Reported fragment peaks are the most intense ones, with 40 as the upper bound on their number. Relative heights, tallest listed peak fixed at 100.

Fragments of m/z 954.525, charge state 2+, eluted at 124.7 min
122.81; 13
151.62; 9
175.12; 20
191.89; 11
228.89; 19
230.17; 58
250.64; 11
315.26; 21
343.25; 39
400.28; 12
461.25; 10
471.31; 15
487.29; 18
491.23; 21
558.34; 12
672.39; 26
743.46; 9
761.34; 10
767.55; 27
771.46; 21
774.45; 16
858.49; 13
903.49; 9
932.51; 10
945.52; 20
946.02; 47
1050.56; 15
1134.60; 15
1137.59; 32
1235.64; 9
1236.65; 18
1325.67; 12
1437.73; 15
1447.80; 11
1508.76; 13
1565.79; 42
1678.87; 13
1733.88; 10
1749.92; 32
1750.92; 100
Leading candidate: [TMT6plex]-LGASNVSFETIVASGAR - 99%
Elemental formula: C80[13C]4H139N22[15N]O27 | Backbone bonds with an ion: 12 of 16 | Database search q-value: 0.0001
Fragment matches:
230.17  cleaved tag
946.02  precursor-NH3++
1565.79  y_16
343.25  b_1
1137.59  y_11
672.39  b_5
771.46  b_6
315.26  a_1
175.12  y_1
945.52  precursor-H2O++
1236.65  y_12
774.45  y_8
471.31  b_3
1134.60  b_9
1050.56  y_10
1437.73  y_14
858.49  b_7
1508.76  y_15
558.34  b_4
400.28  b_2
1447.80  b_12
461.25  y_5
1235.64  b_10
743.46  a_6
903.49  y_9

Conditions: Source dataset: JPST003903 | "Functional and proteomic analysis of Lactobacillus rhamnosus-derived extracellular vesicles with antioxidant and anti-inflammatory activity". Sample: Lacticaseibacillus rhamnosus. Recorded for this sample: strain: BS-Pro-8 (KCTC 15876BP); material: bacterial vesicles (extracellular vesicles and cell-derived vesicles, pooled); method: TMT 6-plex, nano-LC C18, Orbitrap Exploris 480; tmt channels: extracellular vesicles and cell-derived vesicles. The protein sample was treated with trypsin for digestion. Fragment ions were generated by HCD.